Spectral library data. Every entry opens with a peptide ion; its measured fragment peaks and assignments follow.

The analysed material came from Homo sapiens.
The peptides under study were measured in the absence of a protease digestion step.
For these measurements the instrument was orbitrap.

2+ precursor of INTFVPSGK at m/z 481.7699
69.070	34
72.082	105 (imm. V)
74.061	18 (imm. T)
84.045	21
84.081	25 (imm. K-NH3)
84.088	15
86.097	999 (imm. L/I)
87.056	23 (imm. N)
120.081	45 (imm. F)
129.103	31 (y1-H2O)
136.076	33
139.125	53
141.103	20
147.113	19 (y1)
161.092	21
171.077	20
174.056	16
183.113	81
185.093	17 (internal PS)
185.165	44
187.108	17 (y2-NH3)
189.087	19
192.102	23
200.140	47 (a2)
204.135	54 (y2)
211.108	70 (b2-NH3)
213.160	18
216.099	45 (internal NT)
218.883	18
228.135	189 (b2)
237.124	26
242.115	17 (internal PSG)
249.122	40 (internal TF)
260.125	19
273.155	16 (y3-H2O)
291.168	41 (y3)
301.151	17
311.172	26 (b3-H2O)
329.182	40 (b3)
345.158	23 (internal NTF-H2O)
352.198	20
363.168	41 (internal NTF)
370.211	74 (y4-H2O)
375.200	25
387.203	26
388.220	900 (y4)
413.220	25
416.719	17 (y8-NH3++)
431.232	38 (internal FVPS)
462.234	16 (internal NTFV)
487.288	198 (y5)
540.286	12
601.294	38
634.357	148 (y6)
674.430	22
677.345	34
698.348	183
717.397	12 (y7-H2O)
735.408	252 (y7)
745.378	12
786.412	47
831.437	237 (y8-H2O)
832.426	61 (y8-NH3)
849.444	150 (y8)
Chance of being right: 0.99